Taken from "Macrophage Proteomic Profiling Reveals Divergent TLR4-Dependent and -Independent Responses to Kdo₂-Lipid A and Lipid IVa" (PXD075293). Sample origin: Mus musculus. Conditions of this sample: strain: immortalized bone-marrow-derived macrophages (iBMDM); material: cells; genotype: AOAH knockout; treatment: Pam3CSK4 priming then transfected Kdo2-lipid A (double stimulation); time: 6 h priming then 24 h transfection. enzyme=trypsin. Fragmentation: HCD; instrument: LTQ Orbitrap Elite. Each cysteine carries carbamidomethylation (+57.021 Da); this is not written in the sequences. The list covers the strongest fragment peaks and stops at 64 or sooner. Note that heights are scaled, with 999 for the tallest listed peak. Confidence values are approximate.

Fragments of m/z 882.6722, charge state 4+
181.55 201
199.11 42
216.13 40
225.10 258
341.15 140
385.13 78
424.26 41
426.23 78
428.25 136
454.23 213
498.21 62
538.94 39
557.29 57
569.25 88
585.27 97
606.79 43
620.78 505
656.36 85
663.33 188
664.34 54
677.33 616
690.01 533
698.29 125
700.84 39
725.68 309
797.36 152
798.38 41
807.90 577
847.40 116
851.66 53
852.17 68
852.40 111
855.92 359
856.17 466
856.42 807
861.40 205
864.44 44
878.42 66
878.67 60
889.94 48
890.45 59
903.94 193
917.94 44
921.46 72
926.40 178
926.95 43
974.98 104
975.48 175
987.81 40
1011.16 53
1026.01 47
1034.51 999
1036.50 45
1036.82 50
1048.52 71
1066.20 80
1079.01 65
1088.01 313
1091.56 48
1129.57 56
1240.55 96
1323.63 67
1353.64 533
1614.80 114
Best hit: SHCIAEVEKDAIPENLPP[Oxidation]LTADFAEDKDVCK
Match probability: 15%
Other candidates: SHCIAEVEKDAIPENLP[Oxidation]PLTADFAEDKDVCK (15%)
Peak identities (top candidate): 861.40 is y15(2+), 917.94 is y16(2+), 1088.01 is y19(2+), 725.68 is y19(3+), 1048.52 is y28(3+), 225.10 is b2, 385.13 is b3, 498.21 is b4, 569.25 is b5, 698.29 is b6, 797.36 is b7, 926.40 is b8, 585.27 is b10(2+), 1240.55 is b11, 620.78 is b11(2+), 1353.64 is b12, 677.33 is b12(2+), 847.40 is b15(2+), 903.94 is b16(2+), 852.40 is y15-H2O(2+), 1079.01 is y19-H2O(2+), 878.42 is prec-NH3(4+), 341.15 is int. PEN, 428.25 is int. KDAI, 454.23 is int. IPEN, 878.67 is prec-NH3(4+) M+1